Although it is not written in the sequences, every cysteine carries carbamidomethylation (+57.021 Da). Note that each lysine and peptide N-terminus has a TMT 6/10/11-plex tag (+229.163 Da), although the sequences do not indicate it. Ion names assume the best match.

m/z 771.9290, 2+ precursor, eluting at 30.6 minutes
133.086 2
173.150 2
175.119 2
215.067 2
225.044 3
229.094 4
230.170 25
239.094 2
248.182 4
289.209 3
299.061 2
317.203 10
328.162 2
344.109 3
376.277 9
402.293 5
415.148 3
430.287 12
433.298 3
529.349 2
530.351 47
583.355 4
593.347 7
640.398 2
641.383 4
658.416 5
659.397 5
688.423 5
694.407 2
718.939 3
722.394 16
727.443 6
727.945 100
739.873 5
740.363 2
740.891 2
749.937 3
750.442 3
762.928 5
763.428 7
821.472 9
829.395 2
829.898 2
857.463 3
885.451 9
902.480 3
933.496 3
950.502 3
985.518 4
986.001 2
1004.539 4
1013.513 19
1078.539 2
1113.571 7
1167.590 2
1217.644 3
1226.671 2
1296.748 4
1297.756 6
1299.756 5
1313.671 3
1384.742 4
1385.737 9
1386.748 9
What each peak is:
376.277	y1+ +K
433.298	y2+ +G
530.351	y3+ +P
658.416	y4+ +Q
821.472	y5+ +Y
950.502	y6+ +E
1113.571	y7+ +Y
1226.671	y8+ +I
317.203	b1+ +S
430.287	b2+ +I
593.347	b3+ +Y
722.394	b4+ +E
885.451	b5+ +Y
1013.513	b6+ +Q
1167.590	b8+ +PG
640.398	y4-H2O+
641.383	y4-NH3+
933.496	y6-NH3+
289.209	a1+
402.293	a2+
857.463	a5+
985.518	a6+
762.928	precursor-H2O++
763.428	precursor-NH3++
230.170	whole tag
Proposed peptides: {"SIYEYQPGK": 0.99}
Molecular formula: C66[13C]8H113N13[15N]2O20
Theoretical neutral mass: 1541.8495 Da
Error: -3.9 ppm
Backbone bonds with an ion: 8 of 8
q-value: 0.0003
Species: Mus musculus
Precursor neutral mass: 1541.843 Da

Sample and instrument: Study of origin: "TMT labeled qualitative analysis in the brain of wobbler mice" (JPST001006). Biological source: Mus musculus. Experimental condition: material: brain; tmt mix: wobbler and wild type; fraction: 12. The digestion used trypsin. MS used: Q Exactive.